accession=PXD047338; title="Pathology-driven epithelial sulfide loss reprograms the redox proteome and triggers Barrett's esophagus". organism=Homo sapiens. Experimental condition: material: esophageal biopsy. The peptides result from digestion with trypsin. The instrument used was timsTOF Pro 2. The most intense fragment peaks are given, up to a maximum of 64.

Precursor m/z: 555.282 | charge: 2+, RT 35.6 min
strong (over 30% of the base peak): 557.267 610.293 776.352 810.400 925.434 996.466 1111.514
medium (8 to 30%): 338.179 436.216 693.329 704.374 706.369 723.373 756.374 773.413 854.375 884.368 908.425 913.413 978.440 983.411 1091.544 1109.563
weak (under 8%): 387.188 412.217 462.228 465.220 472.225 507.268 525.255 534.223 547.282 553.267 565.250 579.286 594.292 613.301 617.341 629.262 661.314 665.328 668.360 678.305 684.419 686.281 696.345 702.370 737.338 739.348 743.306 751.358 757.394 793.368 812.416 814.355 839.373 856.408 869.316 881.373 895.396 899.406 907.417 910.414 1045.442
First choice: LADSLGSQYR
Match probability: 0.99
Calculated monoisotopic mass: 1108.5513 Da; Bond coverage: 7 of 9; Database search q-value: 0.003; Protein's organism: Homo sapiens; Specificity: one end was not made by the enzyme; Order not shown by the fragments: S7-Q8, Y9-R10
Labelled peaks: 338.179 [y2], 387.188 [b4], 553.267 [y4], 610.293 [y5], 723.373 [y6], 793.368 [y7-NH3], 810.400 [y7], 907.417 [y8-H2O], 925.434 [y8], 978.440 [y9-H2O], 996.466 [y9]